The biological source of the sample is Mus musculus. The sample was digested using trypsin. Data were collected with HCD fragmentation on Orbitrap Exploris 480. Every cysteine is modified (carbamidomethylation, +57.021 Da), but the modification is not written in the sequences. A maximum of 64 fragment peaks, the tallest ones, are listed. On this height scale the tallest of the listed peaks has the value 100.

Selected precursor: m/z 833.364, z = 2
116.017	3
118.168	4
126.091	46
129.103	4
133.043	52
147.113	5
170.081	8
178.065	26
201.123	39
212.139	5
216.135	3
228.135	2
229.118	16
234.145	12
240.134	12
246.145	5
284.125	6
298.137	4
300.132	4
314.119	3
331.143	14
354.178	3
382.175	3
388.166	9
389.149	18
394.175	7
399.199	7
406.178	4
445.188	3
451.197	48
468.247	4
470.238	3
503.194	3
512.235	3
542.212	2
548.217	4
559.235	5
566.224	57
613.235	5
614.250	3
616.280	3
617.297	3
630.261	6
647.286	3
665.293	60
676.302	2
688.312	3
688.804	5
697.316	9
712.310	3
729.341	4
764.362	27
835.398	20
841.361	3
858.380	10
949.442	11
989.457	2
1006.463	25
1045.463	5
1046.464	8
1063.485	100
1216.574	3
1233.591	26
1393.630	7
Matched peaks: y1 +K (147.113), y2 +S (234.145), y3 +C (394.175), y4 +G (451.197), y5 +D (566.224), y6 +V (665.293), y7 +V (764.362), y8 +A (835.398), y9 +N (949.442), y10 +G (1006.463), y11 +G (1063.485), b2 +DI (229.118), b3 +C (389.149), y1-H2O (129.103), y2-H2O (216.135), y5-H2O (548.217), y6-H2O (647.286), y11-NH3 (1046.464), a2 (201.123), internal-GGNA (300.132), Imm-C(cam) (133.043)
Call: DICK[+86.0004]GGNAVVDGCSK (prob. 99%)
Modified residues: malonylation on K4 | Theoretical neutral mass: 1664.7134 Da | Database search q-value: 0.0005 | Protein: Glutamate--cysteine ligase catalytic subunit (Gclc, P97494) | Position in protein: 489-503 | Species: Mus musculus | Precursor neutral mass: 1664.713 Da